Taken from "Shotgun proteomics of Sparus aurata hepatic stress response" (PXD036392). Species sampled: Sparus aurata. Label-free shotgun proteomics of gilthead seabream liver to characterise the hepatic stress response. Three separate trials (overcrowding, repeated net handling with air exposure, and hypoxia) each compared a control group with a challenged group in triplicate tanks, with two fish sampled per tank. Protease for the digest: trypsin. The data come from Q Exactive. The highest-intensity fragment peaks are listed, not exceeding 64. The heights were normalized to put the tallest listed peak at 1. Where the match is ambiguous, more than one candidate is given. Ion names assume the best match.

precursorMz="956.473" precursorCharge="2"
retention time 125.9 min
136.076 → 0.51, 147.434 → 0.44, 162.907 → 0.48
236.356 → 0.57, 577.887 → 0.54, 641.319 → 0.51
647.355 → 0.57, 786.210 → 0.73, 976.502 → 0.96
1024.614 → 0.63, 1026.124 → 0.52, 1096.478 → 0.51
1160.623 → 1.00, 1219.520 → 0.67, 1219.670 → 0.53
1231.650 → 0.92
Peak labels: 976.50 -> y8; 1160.62 -> y10; 1231.65 -> y11
Peptide call: LMSDFSAALNNFQAVQR (60%)
Precursor neutral mass: 1910.931 Da